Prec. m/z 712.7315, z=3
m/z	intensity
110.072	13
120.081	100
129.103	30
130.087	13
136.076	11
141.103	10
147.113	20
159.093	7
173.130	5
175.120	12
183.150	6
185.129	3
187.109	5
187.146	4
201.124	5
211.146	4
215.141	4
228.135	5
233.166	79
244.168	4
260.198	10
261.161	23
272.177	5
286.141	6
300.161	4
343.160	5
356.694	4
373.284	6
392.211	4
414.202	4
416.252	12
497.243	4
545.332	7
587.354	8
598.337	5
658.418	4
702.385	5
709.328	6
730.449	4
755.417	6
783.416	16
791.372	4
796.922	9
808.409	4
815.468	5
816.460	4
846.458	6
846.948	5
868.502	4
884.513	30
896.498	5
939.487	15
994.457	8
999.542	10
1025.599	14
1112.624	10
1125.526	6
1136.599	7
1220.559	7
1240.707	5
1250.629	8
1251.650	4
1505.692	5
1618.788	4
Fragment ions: 175.12 y1; 356.69 b7++; 392.21 b8++; 587.35 y5; 598.34 b6; 702.39 y6; 755.42 a8; 783.42 b8; 815.47 y7; 868.50 a9; 896.50 b9; 1025.60 y9; 1112.62 y10; 1240.71 y11
Ranked matches:
* ARDAALNAIQSPLLDIGIER, probability 90%
Formula: C92H158N28O30
Monoisotopic mass: 2135.1699 Da
Mass error: +1.3 ppm
Matched intensity: 15%
Backbone bonds with an ion: 10 of 19
Stretches of unproven order: A1-L6, P12-L13, I16-E19

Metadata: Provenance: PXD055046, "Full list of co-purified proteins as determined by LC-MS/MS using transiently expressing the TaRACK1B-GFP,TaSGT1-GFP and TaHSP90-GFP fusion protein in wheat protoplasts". The sample is from Triticum aestivum. Sample details: material: protoplasts; genotype: transient expression of TaSGT1-GFP; treatment: bait TaSGT1-GFP; time: 16 h after transfection; extract: immunoprecipitation eluate. The digesting enzyme was trypsin. Fragmentation used: HCD.